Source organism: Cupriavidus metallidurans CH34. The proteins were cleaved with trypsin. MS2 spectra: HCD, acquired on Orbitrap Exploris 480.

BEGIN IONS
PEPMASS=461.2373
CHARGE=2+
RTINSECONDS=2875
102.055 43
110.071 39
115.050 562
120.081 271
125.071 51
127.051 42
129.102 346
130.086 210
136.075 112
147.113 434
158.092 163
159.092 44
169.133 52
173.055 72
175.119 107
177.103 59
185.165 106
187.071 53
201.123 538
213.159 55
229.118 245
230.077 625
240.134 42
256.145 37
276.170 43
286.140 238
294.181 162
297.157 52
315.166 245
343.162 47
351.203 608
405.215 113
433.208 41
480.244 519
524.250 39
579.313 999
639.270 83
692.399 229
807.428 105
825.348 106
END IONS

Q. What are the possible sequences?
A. {"GGDIVEGFK": 0.99}

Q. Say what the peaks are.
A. 579.31 (y5), 230.08 (b3), 351.20 (y3), 115.05 (b2), 201.12 (internal DI-28), 480.24 (y4), 147.11 (y1), 129.10 (y1-18), 120.08 (F immonium), 229.12 (internal DI), 315.17 (a4), 286.14 (internal GDI), 692.40 (y6), 130.09 (y1-17), 294.18 (y2), 185.17 (internal IV-28), 807.43 (y7), 173.06 (internal GD), 213.16 (internal IV), 187.07 (internal EG), 343.16 (b4), 276.17 (y2-18), 102.06 (E immonium), 433.21 (internal VEGF)

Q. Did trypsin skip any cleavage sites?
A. No.

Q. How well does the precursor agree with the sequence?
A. Compared with the calculated m/z (461.2374), the error amounts to -0.3 ppm.

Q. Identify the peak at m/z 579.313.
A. That peak, m/z 579.313, is y5: the last 5 residues (VEGFK), charge 1+.

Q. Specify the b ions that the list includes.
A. b2, b3 and b4.